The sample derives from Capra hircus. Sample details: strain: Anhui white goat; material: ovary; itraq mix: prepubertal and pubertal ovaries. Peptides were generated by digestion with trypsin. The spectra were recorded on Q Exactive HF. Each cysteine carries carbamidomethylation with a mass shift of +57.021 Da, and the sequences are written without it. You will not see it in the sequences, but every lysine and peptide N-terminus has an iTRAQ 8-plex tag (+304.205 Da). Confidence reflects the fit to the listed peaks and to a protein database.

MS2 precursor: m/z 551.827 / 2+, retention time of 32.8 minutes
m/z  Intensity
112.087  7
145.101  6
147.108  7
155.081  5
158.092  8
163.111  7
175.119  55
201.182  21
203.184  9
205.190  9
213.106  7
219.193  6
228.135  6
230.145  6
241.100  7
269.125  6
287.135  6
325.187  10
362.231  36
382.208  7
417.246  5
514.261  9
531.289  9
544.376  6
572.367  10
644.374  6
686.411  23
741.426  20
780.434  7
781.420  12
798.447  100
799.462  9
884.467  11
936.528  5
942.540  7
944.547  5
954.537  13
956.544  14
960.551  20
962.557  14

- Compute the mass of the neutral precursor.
  Result 1101.639 Da; calc: (m/z − 1.00728) × 2.

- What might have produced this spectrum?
  GPLNLER 99%

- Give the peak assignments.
  112.09 is Imm-R-NH3, 158.09 is y1-NH3, 175.12 is y1, 287.14 is y2-NH3, 325.19 is int. PLN, 362.23 is b1, 417.25 is y3, 514.26 is y4-NH3, 531.29 is y4, 544.38 is a3, 572.37 is b3, 644.37 is y5, 686.41 is b4, 741.43 is y6

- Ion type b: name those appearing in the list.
  b1, b3 and b4.

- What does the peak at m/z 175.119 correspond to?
  m/z 175.119 is assigned as y1, that is, the last residue (R), charge 1+.

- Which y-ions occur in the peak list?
  y1, y3, y4, y5 and y6.

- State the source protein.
  Leucine rich alpha-2-glycoprotein 1 (LRG1, A0A452EZ30), residues 216 to 222 (other genes whose proteins hold it: 1).